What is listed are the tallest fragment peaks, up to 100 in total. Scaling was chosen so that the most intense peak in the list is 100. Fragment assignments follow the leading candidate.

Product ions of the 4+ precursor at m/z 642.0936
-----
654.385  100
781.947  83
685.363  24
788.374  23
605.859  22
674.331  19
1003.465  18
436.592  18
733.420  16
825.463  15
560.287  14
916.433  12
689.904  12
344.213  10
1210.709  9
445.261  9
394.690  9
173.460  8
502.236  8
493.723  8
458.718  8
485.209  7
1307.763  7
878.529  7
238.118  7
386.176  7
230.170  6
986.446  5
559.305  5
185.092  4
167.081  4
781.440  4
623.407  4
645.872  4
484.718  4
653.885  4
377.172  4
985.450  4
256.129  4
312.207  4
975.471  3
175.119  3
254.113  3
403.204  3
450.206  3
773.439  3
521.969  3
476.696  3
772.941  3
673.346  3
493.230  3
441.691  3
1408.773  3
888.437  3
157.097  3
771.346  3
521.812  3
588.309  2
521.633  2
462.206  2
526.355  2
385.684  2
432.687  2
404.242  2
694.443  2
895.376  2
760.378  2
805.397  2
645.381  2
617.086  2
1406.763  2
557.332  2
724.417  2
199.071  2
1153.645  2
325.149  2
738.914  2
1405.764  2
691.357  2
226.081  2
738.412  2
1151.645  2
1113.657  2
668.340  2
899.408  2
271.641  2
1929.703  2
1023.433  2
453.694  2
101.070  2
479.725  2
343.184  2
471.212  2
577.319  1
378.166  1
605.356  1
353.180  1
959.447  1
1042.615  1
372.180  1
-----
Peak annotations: {"y1 +R": 175.119, "y5": 588.309, "y6 +P": 685.363, "y6++": 343.184, "y7 +K[+229.1629]": 1042.615, "y7++": 521.812, "y8 +A": 1113.657, "y8++": 557.332, "y9 +P": 1210.709, "y9++": 605.859, "y9+++": 404.242, "y10 +P": 1307.763, "y10++": 654.385, "y10+++": 436.592, "y11++ +A": 689.904, "y12++ +S": 733.420, "y13++ +P": 781.947, "y13+++": 521.633, "y14++ +S": 825.463, "b1 +[+229.1629]-N": 344.213, "b2 +T": 445.261, "b3 +N[+0.9840]": 560.287, "b4 +N": 674.331, "b5 +N": 788.374, "b6 +Q": 916.433, "b7 +S": 1003.465, "y6-NH3": 668.340, "y10-H2O++": 645.381, "y10-NH3++": 645.872, "y12-H2O++": 724.417, "y13-H2O++": 772.941, "y13-NH3++": 773.439, "b5-NH3": 771.346, "b6-NH3": 899.408, "b7-H2O": 985.450, "b7-NH3": 986.446, "a5": 760.378, "a6": 888.437, "a7": 975.471, "internal-SP-CO": 157.097, "internal-SP-H2O": 167.081, "internal-SP": 185.092, "internal-PSA-H2O": 238.118, "internal-PSA": 256.129, "internal-PSAP": 353.180, "internal-PAK[+229.1629]": 526.355, "internal-PPAK[+229.1629]": 623.407, "immonium Q": 101.070, "tag ion": 230.170, "y13+++ isotope": 521.969}
Proposed sequence: [+229.1629]-NTN[+0.9840]NNQSPSAPPAK[+229.1629]PPSTQR
Confidence in the match: tentative, 55%
Could also be: [+229.1629]-NTNN[+0.9840]NQSPSAPPAK[+229.1629]PPSTQR (speculative, 30%); [+229.1629]-NTNNN[+0.9840]QSPSAPPAK[+229.1629]PPSTQR (speculative, 15%)
Protein: A-kinase anchor protein 4 (AKAP4, Q5JQC9)
Species: Homo sapiens
Neutral mass: 2564.345 Da

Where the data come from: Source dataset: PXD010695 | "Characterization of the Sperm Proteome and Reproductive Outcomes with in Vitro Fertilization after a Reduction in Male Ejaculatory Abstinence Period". The sample originates from Homo sapiens. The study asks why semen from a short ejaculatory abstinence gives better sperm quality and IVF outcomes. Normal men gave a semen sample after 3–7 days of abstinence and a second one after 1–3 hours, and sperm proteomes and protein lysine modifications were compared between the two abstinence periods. Recorded for this sample: material: sperm from semen; clinical group: normal. Peptides were produced with trypsin as the protease. Run on Orbitrap Fusion, fragmented with HCD.